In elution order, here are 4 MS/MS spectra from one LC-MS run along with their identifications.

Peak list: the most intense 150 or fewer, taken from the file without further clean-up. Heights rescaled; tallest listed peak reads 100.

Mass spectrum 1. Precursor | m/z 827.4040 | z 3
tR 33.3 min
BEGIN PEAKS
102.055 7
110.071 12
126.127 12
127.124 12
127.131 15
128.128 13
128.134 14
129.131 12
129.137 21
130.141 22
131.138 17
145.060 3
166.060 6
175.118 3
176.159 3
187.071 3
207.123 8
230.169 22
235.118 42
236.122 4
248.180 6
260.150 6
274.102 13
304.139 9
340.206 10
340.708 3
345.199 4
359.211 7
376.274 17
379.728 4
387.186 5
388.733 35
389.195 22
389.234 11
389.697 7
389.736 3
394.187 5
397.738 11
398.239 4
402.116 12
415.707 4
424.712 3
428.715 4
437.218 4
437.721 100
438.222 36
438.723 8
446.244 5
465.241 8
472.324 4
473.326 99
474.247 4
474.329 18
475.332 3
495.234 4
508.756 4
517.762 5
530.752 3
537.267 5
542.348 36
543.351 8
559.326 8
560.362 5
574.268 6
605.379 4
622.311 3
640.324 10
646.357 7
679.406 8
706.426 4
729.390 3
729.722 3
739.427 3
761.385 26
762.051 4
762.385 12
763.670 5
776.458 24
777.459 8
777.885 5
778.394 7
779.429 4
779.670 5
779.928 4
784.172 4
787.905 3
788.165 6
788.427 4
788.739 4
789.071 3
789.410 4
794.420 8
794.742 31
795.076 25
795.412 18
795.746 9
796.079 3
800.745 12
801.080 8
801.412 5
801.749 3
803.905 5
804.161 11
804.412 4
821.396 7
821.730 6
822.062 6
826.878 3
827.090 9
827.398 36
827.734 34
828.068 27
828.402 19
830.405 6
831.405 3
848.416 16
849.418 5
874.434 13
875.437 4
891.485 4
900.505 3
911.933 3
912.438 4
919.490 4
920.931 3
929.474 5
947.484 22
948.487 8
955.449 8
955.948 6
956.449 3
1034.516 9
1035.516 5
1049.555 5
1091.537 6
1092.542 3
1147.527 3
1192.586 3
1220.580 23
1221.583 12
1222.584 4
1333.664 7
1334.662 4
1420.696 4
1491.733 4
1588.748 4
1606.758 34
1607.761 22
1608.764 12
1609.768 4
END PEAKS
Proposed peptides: {"(+229.16)-ESLSDSVSGELSADPHS(+79.97)PK(+229.16)": 0.99}
Calculated mass: 2479.1885 Da
Protein's organism: Danio rerio
Assignments:
376.274 → y1+
473.326 → y2+
640.324 → y3+
389.195 → y4++
874.434 → y5+
437.721 → y5++
495.234 → y6++
530.752 → y7++
1147.527 → y8+
574.268 → y8++
359.211 → b1+
446.244 → b2+
559.326 → b3+
646.357 → b4+
761.385 → b5+
848.416 → b6+
947.484 → b7+
1034.516 → b8+
1091.537 → b9+
1220.580 → b10+
1333.664 → b11+
1420.696 → b12+
1491.733 → b13+
1606.758 → b14+
920.931 → b16++
542.348 → y3-H3PO4+
622.311 → y3-H2O+
679.406 → y4-H3PO4+
340.206 → y4-H3PO4++
776.458 → y5-H3PO4+
388.733 → y5-H3PO4++
428.715 → y5-H2O++
891.485 → y6-H3PO4+
1049.555 → y8-H3PO4+
830.405 → b6-H2O+
929.474 → b7-H2O+
1588.748 → b14-H2O+
911.933 → b16-H2O++
955.449 → b17-H3PO4++
919.490 → a7+
1192.586 → a10+
794.742 → parent-H3PO4+++
821.396 → parent-H2O+++
827.398 → parent+++
145.060 → internal SG
187.071 → internal GE
207.123 → internal PH-CO
235.118 → internal PH
274.102 → internal SGE
387.186 → internal SGEL
402.116 → internal PHS(+79.97)
102.055 → imm E
110.071 → imm H
230.169 → whole tag
126.127 → reporter ion
127.124 → reporter ion
127.131 → reporter ion
128.128 → reporter ion
128.134 → reporter ion
129.131 → reporter ion
129.137 → reporter ion
130.141 → reporter ion
131.138 → reporter ion
236.122 → internal PH isotope
340.708 → y4-H3PO4++ isotope
389.234 → y5-H3PO4++ isotope
389.697 → y4++ isotope
389.736 → y5-H3PO4++ 2nd isotope
438.222 → y5++ isotope
438.723 → y5++ 2nd isotope
474.329 → y2+ isotope
475.332 → y2+ 2nd isotope
543.351 → y3-H3PO4+ isotope
762.385 → b5+ isotope
777.459 → y5-H3PO4+ isotope
795.076 → parent-H3PO4+++ isotope
795.412 → parent-H3PO4+++ 2nd isotope
795.746 → parent-H3PO4+++ 3rd isotope
821.730 → parent-H2O+++ isotope
822.062 → parent-H2O+++ 2nd isotope
827.734 → parent+++ isotope
828.068 → parent+++ 2nd isotope
828.402 → parent+++ 3rd isotope
831.405 → b6-H2O+ isotope
849.418 → b6+ isotope
875.437 → y5+ isotope
912.438 → b16-H2O++ isotope
948.487 → b7+ isotope
955.948 → b17-H3PO4++ isotope
956.449 → b17-H3PO4++ 2nd isotope
1035.516 → b8+ isotope
1092.542 → b9+ isotope
1221.583 → b10+ isotope
1222.584 → b10+ 2nd isotope
1334.662 → b11+ isotope
1607.761 → b14+ isotope
1608.764 → b14+ 2nd isotope
1609.768 → b14+ 3rd isotope

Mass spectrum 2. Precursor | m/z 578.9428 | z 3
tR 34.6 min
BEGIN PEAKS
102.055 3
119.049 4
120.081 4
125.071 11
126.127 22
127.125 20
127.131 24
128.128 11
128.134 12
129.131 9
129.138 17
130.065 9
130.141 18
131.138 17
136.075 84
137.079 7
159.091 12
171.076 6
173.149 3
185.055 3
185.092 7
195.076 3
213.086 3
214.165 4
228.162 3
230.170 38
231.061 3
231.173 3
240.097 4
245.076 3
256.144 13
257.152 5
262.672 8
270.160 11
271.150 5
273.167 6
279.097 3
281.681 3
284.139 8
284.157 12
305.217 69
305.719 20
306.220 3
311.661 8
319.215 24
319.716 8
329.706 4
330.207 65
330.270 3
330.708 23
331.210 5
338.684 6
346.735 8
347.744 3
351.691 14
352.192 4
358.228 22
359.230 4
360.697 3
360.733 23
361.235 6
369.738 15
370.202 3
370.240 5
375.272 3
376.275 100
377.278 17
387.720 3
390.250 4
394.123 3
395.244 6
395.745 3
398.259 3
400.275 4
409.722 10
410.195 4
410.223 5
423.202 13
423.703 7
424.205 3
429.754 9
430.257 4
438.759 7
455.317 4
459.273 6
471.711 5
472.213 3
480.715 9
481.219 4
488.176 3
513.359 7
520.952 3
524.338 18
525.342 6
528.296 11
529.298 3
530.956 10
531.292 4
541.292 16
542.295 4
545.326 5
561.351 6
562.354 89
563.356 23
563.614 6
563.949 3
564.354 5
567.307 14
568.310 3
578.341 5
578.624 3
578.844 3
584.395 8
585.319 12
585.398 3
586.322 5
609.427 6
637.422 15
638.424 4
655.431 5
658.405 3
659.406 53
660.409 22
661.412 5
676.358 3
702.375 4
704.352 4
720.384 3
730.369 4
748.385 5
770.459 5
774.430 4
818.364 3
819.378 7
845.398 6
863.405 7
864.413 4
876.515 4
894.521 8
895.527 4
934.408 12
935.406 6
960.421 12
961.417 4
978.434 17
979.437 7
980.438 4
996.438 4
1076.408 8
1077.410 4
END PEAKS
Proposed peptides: {"(+229.16)-QTS(+79.97)GYDDPWK(+229.16)": 0.98}
Calculated mass: 1733.8068 Da
Protein's organism: Danio rerio
Assignments:
376.275 → y1+
562.354 → y2+
281.681 → y2++
659.406 → y3+
330.207 → y3++
774.430 → y4+
387.720 → y4++
358.228 → b1+
459.273 → b2+
1076.408 → b7+
545.326 → y2-NH3+
273.167 → y2-NH3++
528.296 → b3-H3PO4+
585.319 → b4-H3PO4+
748.385 → b5-H3PO4+
863.405 → b6-H3PO4+
978.434 → b7-H3PO4+
185.092 → internal DP-CO
213.086 → internal DP
231.061 → internal DD
256.144 → internal PW-CO
279.097 → internal YD
284.139 → internal PW
394.123 → internal YDD
136.075 → imm Y
159.091 → imm W
230.170 → whole tag
126.127 → reporter ion
127.125 → reporter ion
127.131 → reporter ion
128.128 → reporter ion
128.134 → reporter ion
129.131 → reporter ion
129.138 → reporter ion
130.141 → reporter ion
131.138 → reporter ion
137.079 → imm Y isotope
231.173 → whole tag isotope
330.708 → y3++ isotope
331.210 → y3++ 2nd isotope
359.230 → b1+ isotope
377.278 → y1+ isotope
529.298 → b3-H3PO4+ isotope
563.356 → y2+ isotope
586.322 → b4-H3PO4+ isotope
660.409 → y3+ isotope
661.412 → y3+ 2nd isotope
864.413 → b6-H3PO4+ isotope
979.437 → b7-H3PO4+ isotope
980.438 → b7-H3PO4+ 2nd isotope
1077.410 → b7+ isotope

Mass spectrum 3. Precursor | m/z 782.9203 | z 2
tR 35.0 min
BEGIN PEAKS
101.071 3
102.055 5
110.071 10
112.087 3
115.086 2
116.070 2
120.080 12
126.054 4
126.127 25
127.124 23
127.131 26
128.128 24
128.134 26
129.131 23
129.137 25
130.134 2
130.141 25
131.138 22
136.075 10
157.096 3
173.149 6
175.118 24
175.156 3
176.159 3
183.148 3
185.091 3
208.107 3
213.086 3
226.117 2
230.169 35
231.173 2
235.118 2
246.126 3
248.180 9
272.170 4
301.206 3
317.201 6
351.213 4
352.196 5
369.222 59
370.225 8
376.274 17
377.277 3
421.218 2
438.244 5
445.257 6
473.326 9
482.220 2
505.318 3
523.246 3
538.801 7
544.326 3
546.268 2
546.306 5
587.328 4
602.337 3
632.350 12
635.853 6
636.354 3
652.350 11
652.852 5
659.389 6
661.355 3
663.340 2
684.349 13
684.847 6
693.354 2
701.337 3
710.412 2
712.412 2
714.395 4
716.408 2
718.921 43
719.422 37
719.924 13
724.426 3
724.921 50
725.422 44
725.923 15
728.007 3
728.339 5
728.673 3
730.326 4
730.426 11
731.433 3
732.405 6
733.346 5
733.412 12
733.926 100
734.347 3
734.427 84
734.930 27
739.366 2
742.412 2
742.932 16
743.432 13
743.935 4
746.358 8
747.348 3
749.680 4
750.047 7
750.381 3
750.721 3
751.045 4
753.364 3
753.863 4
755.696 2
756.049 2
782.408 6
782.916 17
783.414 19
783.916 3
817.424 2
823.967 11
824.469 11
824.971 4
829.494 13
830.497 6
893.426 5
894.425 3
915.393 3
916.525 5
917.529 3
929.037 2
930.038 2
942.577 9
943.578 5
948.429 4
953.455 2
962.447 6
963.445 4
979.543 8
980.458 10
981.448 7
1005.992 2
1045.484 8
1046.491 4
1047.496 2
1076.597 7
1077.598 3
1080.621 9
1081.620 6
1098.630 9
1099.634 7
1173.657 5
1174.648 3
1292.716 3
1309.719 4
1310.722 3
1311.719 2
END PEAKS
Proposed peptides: {"(+229.16)-SQTIAVLSS(+79.97)PPR": 0.98}
Calculated mass: 1563.8225 Da
Protein's organism: Danio rerio
Assignments:
175.118 → y1+
272.170 → y2+
369.222 → y3+
317.201 → b1+
445.257 → b2+
546.306 → b3+
659.389 → b4+
730.426 → b5+
829.494 → b6+
942.577 → b7+
351.213 → y3-H2O+
352.196 → y3-NH3+
438.244 → y4-H3PO4+
712.412 → b5-H2O+
1098.630 → b9-H3PO4+
733.926 → parent-H3PO4++
782.916 → parent++
101.071 → imm Q
112.087 → imm R-NH3
230.169 → whole tag
126.127 → reporter ion
127.124 → reporter ion
127.131 → reporter ion
128.128 → reporter ion
128.134 → reporter ion
129.131 → reporter ion
129.137 → reporter ion
130.134 → reporter ion
130.141 → reporter ion
131.138 → reporter ion
231.173 → whole tag isotope
370.225 → y3+ isotope
731.433 → b5+ isotope
734.427 → parent-H3PO4++ isotope
734.930 → parent-H3PO4++ 2nd isotope
783.414 → parent++ isotope
783.916 → parent++ 2nd isotope
830.497 → b6+ isotope
943.578 → b7+ isotope
1099.634 → b9-H3PO4+ isotope

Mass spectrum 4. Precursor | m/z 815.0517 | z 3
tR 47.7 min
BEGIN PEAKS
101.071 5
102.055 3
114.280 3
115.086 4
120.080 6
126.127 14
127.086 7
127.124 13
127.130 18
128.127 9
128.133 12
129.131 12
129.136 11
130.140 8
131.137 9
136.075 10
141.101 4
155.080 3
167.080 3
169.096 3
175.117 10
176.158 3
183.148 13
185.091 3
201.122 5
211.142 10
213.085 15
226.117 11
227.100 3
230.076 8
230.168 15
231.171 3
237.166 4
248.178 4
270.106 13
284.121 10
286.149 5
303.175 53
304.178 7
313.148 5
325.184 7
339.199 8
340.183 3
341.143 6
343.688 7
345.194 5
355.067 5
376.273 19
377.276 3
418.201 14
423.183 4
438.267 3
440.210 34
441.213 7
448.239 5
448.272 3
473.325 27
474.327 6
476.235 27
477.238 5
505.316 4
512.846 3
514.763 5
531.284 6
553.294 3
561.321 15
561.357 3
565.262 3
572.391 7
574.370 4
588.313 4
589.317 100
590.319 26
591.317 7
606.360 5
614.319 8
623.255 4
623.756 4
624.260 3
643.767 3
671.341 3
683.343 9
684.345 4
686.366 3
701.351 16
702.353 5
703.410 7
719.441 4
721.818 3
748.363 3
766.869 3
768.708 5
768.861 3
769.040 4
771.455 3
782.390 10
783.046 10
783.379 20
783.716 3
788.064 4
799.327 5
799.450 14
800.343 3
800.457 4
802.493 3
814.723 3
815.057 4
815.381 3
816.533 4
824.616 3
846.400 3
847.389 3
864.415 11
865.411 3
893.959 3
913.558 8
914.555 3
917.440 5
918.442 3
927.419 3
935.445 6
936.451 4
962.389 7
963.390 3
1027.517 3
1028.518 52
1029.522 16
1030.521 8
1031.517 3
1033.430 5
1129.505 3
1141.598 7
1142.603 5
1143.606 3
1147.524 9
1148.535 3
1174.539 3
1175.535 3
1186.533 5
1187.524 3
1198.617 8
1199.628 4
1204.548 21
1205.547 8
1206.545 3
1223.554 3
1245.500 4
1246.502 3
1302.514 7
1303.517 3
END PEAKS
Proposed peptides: {"(+229.16)-DMIPLNDIGPDAYST(+79.97)IDQR": 0.85, "(+229.16)-DMIPLNDIGPDAYS(+79.97)TIDQR": 0.10}
Localization is not certain.
Calculated mass: 2442.1341 Da
Protein's organism: Danio rerio
Assignments (top candidate):
175.117 → y1+
303.175 → y2+
418.201 → y3+
531.284 → y4+
799.327 → y6+
962.389 → y7+
1033.430 → y8+
1245.500 → y10+
623.255 → y10++
1302.514 → y11+
345.194 → b1+
476.235 → b2+
589.317 → b3+
686.366 → b4+
799.450 → b5+
1028.518 → b7+
1141.598 → b8+
1198.617 → b9+
286.149 → y2-NH3+
614.319 → y5-H3PO4+
701.351 → y6-H3PO4+
864.415 → y7-H3PO4+
935.445 → y8-H3PO4+
1147.524 → y10-H3PO4+
1204.548 → y11-H3PO4+
448.239 → a2+
561.321 → a3+
771.455 → a5+
782.390 → parent-H3PO4+++
127.086 → internal GP-CO
155.080 → internal GP
183.148 → internal IP-CO
185.091 → internal PD-CO
211.142 → internal IP
213.085 → internal PD
230.076 → internal ND
270.106 → internal GPD
284.121 → internal PDA
325.184 → internal PLN
341.143 → internal GPDA
438.267 → internal IPLN
440.210 → internal PLND
553.294 → internal PLNDI
101.071 → imm Q
136.075 → imm Y
230.168 → whole tag
126.127 → reporter ion
127.124 → reporter ion
127.130 → reporter ion
128.127 → reporter ion
128.133 → reporter ion
129.131 → reporter ion
129.136 → reporter ion
130.140 → reporter ion
131.137 → reporter ion
231.171 → whole tag isotope
304.178 → y2+ isotope
441.213 → internal PLND isotope
477.238 → b2+ isotope
590.319 → b3+ isotope
591.317 → b3+ 2nd isotope
623.756 → y10++ isotope
624.260 → y10++ 2nd isotope
702.353 → y6-H3PO4+ isotope
800.457 → b5+ isotope
865.411 → y7-H3PO4+ isotope
936.451 → y8-H3PO4+ isotope
963.390 → y7+ isotope
1029.522 → b7+ isotope
1030.521 → b7+ 2nd isotope
1031.517 → b7+ 3rd isotope
1142.603 → b8+ isotope
1143.606 → b8+ 2nd isotope
1148.535 → y10-H3PO4+ isotope
1199.628 → b9+ isotope
1205.547 → y11-H3PO4+ isotope
1206.545 → y11-H3PO4+ 2nd isotope
1246.502 → y10+ isotope
1303.517 → y11+ isotope

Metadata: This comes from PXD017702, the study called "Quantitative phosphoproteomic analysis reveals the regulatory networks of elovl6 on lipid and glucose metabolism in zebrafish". Species: Danio rerio. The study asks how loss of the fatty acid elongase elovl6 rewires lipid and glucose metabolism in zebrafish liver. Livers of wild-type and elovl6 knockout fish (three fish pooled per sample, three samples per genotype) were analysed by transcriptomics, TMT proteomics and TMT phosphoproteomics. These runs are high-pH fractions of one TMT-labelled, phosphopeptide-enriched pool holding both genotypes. The sample: material: liver; extract: IMAC phosphopeptide enrichment; tmt mix: wild type and elovl6 knockout livers. Digestion protease: trypsin. Spectra were recorded on Q Exactive Plus using HCD fragmentation.